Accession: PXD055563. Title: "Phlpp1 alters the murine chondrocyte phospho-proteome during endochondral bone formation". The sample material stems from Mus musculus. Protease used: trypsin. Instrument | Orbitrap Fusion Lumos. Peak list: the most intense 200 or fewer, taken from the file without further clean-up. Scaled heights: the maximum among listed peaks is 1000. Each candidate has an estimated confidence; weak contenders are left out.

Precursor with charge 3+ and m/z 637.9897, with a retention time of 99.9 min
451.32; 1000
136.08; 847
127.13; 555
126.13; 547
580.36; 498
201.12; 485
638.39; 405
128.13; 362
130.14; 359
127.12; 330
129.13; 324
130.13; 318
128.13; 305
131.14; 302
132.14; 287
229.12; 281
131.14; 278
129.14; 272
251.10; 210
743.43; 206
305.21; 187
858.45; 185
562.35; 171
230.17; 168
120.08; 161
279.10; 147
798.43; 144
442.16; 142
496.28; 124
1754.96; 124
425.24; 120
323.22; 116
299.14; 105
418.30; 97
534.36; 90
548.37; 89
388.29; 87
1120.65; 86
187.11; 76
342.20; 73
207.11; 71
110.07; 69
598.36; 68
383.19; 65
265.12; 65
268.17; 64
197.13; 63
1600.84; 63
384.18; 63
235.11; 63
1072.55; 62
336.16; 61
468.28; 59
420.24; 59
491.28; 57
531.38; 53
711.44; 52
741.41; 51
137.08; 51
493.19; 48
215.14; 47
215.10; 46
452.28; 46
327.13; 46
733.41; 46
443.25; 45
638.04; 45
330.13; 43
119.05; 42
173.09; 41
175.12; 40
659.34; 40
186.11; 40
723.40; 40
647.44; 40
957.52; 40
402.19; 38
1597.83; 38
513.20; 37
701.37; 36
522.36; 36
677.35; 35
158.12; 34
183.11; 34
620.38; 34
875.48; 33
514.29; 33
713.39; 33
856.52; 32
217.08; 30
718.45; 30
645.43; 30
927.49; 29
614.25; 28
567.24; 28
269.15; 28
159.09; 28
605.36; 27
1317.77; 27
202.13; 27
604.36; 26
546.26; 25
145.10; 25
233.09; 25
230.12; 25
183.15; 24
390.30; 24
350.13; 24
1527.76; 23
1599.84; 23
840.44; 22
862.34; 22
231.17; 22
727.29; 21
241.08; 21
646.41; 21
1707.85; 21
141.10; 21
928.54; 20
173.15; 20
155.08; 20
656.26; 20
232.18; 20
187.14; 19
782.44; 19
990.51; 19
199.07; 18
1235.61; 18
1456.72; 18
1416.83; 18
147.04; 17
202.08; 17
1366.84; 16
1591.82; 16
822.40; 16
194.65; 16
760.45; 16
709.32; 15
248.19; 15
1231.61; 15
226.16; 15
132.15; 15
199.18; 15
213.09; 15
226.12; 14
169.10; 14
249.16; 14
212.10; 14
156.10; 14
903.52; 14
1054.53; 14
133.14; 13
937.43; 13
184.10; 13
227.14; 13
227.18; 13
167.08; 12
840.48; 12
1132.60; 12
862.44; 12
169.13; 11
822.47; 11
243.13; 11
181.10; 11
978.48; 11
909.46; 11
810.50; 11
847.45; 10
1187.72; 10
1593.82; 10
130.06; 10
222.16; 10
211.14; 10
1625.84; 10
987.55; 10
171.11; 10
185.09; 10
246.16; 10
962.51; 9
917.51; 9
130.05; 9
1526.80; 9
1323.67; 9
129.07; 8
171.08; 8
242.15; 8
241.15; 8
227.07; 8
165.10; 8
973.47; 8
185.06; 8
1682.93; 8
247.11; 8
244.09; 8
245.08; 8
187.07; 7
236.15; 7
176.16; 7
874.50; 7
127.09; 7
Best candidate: DLLTAYYDVDYEK(tmtpro) (confidence 99%)
Modified residues: a TMTpro tag on K13 | Calculated mass: 1910.9474 Da | Mass error: -0.1 ppm | Backbone bonds with an ion: 11 of 12 | Protein: Protein disulfide-isomerase A3 (Pdia3, P27773) | Order taken from the database: D1-L2
Annotated peaks:
126.13 → reporter ion
127.12 → reporter ion
127.13 → reporter ion
128.13 → reporter ion
128.13 → reporter ion
129.13 → reporter ion
129.14 → reporter ion
130.13 → reporter ion
130.14 → reporter ion
131.14 → reporter ion
131.14 → reporter ion
132.14 → reporter ion
132.15 → reporter ion
133.14 → reporter ion
136.08 → immonium Y
137.08 → immonium Y iso1
145.10 → int(TA-CO)
155.08 → int(TA-H2O)
173.09 → int(TA)
187.11 → int(DV-CO)
187.14 → int(LT-CO)
197.13 → int(LT-H2O)
199.18 → int(LL-CO)
201.12 → a2
202.13 → a2 iso1
207.11 → int(AY-CO)
215.10 → int(DV)
215.14 → int(LT)
226.16 → y1^2
227.18 → int(LL)
229.12 → b2
230.12 → b2 iso1
235.11 → int(AY)
251.10 → int(YD-CO)
279.10 → int(YD)
299.14 → int(YY-CO)
305.21 → whole tag
327.13 → int(YY)
330.13 → int(DVD)
336.16 → int(TAY)
342.20 → b3
425.24 → b4-H2O
442.16 → int(YYD)
443.25 → b4
451.32 → y1
493.19 → int(YDVD)
496.28 → b5-H2O
513.20 → int(AYYD)
514.29 → b5
562.35 → y2-H2O
580.36 → y2
659.34 → b6-H2O
677.35 → b6
743.43 → y3
822.40 → b7-H2O
840.44 → y4-H2O
858.45 → y4
937.43 → b8-H2O
957.52 → y5
1054.53 → y6-H2O
1072.55 → y6
1235.61 → y7